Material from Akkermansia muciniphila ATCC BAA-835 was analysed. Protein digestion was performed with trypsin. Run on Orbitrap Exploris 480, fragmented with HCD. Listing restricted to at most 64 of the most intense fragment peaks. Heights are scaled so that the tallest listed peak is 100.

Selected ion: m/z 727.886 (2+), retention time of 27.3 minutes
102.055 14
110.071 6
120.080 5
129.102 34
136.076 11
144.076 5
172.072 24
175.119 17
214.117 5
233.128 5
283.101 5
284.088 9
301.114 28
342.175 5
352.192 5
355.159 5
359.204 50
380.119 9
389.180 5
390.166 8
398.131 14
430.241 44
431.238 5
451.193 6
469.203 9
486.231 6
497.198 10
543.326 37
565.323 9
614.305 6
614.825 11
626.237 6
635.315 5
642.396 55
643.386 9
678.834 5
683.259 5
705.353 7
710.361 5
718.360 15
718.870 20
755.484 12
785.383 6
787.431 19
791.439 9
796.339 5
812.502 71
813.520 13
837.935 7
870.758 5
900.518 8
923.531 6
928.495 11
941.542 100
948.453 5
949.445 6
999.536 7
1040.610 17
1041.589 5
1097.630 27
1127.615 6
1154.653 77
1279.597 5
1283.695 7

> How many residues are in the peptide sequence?
15 residues in total.

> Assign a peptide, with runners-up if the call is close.
1) NGEGGVEGIVLAPSR (99%)

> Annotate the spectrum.
175.119 [y1], 359.204 [y3], 430.241 [y4], 543.326 [y5], 642.396 [y6], 755.484 [y7], 812.502 [y8], 941.542 [y9], 1040.610 [y10], 1097.630 [y11], 1154.653 [y12], 1283.695 [y13], 172.072 [b2], 301.114 [b3], 342.175 [y3-NH3], 923.531 [y9-H2O], 283.101 [b3-H2O], 284.088 [b3-NH3], 398.131 [b5-NH3], 497.198 [b6-NH3], 626.237 [b7-NH3], 683.259 [b8-NH3], 144.076 [a2], 214.117 [int. GGV], 102.055 [imm(E)]

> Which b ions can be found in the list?
b2 and b3.